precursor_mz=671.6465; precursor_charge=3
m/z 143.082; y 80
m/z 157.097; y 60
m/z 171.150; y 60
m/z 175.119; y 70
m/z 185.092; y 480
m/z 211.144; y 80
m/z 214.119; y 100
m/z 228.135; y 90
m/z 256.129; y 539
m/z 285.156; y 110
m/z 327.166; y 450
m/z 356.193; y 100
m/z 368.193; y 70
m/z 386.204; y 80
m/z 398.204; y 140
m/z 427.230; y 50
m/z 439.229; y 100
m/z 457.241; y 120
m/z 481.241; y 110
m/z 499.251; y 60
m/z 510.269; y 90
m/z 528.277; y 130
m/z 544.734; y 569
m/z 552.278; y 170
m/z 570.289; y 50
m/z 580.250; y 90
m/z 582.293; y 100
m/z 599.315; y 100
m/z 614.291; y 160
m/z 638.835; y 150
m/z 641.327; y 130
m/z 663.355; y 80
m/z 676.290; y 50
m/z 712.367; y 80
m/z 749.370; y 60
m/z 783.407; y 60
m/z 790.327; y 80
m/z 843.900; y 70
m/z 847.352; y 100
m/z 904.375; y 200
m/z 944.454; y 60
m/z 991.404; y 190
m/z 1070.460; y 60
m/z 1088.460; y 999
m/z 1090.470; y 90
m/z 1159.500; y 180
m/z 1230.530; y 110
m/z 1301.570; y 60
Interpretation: [+42.0106]-AAAAATAAAAAAPSGGGGGGEEER
ID confidence: high, 99%
Mods: acetylation on the N-terminus | Chemical formula: C80H129N27O34 | Theoretical neutral mass: 2011.9195 Da | Precursor mass error: -0.9 ppm | Intensity explained: 76% | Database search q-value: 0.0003
Explained peaks:
- y1, 175.119
- y6, 676.290
- y8, 790.327
- y9, 847.352
- y10, 904.375
- y11, 991.404
- y12, 1088.460
- y12++, 544.734
- y13, 1159.500
- y13++, 580.250
- y14, 1230.530
- y15, 1301.570
- b2, 185.092
- b3, 256.129
- b4, 327.166
- b5, 398.204
- b6, 499.251
- b7, 570.289
- b8, 641.327
- b9, 712.367
- b10, 783.407
- y12-H2O, 1070.460
- b6-H2O, 481.241
- b7-H2O, 552.278
- a2, 157.097
- a3, 228.135
- int AA, 143.082
- int AAA, 214.119
- int AAAA, 285.156

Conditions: In terms of species, the sample is from Mus musculus. Sample conditions: material: brain. Protease used: trypsin. Instrument: Q Exactive.